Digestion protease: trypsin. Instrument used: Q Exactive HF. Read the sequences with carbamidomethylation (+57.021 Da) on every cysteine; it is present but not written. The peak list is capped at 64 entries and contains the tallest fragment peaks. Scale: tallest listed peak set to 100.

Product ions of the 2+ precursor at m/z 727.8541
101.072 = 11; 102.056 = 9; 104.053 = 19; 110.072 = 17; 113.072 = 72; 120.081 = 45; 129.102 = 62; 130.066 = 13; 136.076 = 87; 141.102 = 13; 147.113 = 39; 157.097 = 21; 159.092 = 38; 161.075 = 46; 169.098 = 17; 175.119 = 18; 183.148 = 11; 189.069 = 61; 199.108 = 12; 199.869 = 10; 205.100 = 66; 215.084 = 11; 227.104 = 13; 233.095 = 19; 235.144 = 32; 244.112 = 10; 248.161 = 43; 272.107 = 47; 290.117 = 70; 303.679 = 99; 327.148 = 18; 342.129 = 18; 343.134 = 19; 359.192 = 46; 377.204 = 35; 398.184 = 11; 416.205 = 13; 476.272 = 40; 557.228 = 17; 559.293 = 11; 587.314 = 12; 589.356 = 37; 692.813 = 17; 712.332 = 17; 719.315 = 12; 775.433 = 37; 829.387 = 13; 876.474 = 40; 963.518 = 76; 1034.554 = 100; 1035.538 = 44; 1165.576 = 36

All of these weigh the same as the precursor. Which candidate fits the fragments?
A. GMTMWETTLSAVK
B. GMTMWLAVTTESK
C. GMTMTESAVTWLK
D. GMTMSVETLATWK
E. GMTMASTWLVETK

E fits best. For the b and y ions, the match counts are 5 for A, 5 for B, 5 for C, 5 for D and 11 for E.

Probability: 99%
Labelled peaks: {"102.056": "imm(E)", "104.053": "imm(M)", "129.102": "y1-H2O+", "147.113": "y1+", "159.092": "imm(W)", "161.075": "a2+", "189.069": "b2+", "205.100": "internal MT-CO", "215.084": "internal MT-H2O", "233.095": "internal MT", "248.161": "y2+", "272.107": "b3-H2O+", "290.117": "b3+", "359.192": "y3-H2O+", "377.204": "y3+", "476.272": "y4+", "589.356": "y5+", "775.433": "y6+", "876.474": "y7+", "963.518": "y8+", "1034.554": "y9+"}